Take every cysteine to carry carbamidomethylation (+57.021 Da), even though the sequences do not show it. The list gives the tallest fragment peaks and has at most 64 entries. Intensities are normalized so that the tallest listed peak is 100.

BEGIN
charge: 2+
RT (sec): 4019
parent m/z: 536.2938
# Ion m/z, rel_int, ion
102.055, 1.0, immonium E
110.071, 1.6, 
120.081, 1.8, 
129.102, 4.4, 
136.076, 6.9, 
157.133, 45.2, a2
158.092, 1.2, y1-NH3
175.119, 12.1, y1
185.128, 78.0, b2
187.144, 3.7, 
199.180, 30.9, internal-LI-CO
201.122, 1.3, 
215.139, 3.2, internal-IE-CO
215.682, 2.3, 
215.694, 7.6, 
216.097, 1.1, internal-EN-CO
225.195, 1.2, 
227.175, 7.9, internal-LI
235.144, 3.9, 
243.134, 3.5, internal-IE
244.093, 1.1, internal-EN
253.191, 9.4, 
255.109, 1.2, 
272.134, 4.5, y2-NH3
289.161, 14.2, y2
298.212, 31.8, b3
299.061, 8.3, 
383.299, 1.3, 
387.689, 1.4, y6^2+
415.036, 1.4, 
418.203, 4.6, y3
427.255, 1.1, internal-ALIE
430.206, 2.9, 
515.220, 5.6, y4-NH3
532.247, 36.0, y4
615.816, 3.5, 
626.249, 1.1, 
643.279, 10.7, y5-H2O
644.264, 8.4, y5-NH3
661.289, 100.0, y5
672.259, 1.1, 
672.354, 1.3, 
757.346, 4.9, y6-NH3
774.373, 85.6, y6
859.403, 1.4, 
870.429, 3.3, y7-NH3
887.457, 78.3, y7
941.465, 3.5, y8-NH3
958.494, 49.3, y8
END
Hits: {"IALIENENR": "99%"}
Formula: C45H78N14O16
Precursor mass error: +1.0 ppm
Explained intensity: 90%
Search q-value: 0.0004
Neutral mass: 1070.573 Da

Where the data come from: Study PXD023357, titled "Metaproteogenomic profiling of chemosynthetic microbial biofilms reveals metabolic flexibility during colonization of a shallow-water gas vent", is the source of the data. Proteins were digested with trypsin.